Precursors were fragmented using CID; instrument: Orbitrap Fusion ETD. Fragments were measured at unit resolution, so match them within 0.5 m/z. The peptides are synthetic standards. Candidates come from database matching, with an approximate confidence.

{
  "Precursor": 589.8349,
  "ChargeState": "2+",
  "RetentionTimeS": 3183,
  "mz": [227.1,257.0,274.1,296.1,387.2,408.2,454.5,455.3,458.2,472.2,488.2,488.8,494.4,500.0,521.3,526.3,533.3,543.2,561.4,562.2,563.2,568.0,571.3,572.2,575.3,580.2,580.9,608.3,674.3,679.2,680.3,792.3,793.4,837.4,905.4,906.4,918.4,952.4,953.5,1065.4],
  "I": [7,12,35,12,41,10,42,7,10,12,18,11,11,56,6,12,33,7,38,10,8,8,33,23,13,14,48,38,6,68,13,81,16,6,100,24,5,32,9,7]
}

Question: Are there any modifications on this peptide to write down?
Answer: Yes, list carbamidomethylation on C2.

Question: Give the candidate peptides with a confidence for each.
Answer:
- LC[+57.0215]LLASLFGGK (99%)

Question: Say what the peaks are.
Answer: b2-NH3 = 257.0, b2 = 274.1, b3 = 387.2, y4 = 408.2, a4 = 472.2, y5 = 521.3, y10(2+) = 533.3, a5 = 543.2, b5 = 571.3, precursor-H2O(2+) = 580.9, y6 = 608.3, y7 = 679.2, y7 M+1 = 680.3, y8 = 792.3, y8 M+1 = 793.4, y9 = 905.4, y9 M+1 = 906.4, b8 = 918.4, y10 = 1065.4

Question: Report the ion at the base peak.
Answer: m/z 905.4, ion y9, the last 9 residues (LLASLFGGK), charge 1+.

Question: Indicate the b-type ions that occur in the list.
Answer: b2, b3, b5 and b8.

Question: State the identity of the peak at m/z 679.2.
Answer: m/z 679.2 corresponds to y7, i.e. the last 7 residues (ASLFGGK), charge 1+.

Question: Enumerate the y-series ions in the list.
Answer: y4, y5, y6, y7, y8, y9 and y10.